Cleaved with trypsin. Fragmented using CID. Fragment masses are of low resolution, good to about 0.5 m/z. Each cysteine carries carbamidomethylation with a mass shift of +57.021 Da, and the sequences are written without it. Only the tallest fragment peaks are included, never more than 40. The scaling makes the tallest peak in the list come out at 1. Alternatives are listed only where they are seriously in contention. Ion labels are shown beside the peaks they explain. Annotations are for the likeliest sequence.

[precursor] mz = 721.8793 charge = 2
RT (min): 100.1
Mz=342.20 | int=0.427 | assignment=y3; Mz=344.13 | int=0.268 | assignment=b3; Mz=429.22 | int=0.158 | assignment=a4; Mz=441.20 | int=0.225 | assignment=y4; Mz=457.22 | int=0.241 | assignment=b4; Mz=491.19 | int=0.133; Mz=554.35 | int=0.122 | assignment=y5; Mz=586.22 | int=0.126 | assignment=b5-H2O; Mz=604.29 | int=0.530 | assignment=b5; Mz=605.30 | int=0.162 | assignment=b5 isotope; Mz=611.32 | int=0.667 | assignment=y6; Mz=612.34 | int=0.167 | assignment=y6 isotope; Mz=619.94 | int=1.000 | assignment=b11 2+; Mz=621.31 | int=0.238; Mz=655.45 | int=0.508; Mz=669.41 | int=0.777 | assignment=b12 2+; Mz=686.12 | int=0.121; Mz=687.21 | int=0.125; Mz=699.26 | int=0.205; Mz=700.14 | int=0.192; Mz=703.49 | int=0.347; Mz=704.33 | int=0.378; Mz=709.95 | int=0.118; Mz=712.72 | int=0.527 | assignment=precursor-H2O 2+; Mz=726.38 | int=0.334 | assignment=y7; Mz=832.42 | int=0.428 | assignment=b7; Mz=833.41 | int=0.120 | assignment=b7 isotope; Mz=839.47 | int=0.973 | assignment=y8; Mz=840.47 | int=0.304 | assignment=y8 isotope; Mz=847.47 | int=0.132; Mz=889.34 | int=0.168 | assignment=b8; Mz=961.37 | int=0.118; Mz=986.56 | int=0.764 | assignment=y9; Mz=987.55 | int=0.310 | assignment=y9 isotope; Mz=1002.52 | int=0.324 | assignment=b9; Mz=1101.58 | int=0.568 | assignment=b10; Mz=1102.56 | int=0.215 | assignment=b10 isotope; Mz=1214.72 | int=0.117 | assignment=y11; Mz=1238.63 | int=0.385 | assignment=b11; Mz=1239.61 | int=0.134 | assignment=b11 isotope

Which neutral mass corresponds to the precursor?
1441.744 Da = 2 × (m/z − 1.00728).

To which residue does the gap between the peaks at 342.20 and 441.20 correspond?
The step is 99.00; valine (V) has residue mass 99.07 and matches it.

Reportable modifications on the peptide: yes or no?
No reportable modification.

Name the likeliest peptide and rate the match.
LDDLFIDGLVHVS
P(correct): 0.99
Also possible: none found

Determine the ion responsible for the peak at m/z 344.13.
The peak at m/z 344.13 comes from b3, that is, the first 3 residues (LDD), charge 1+.

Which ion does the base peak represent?
m/z 619.94: b11 2+, the first 11 residues (LDDLFIDGLVH), charge 2+.

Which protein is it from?
Ribonuclease R (rnr, P21499), residues 663 to 675.

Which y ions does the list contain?
y3, y4, y5, y6, y7, y8, y9 and y11.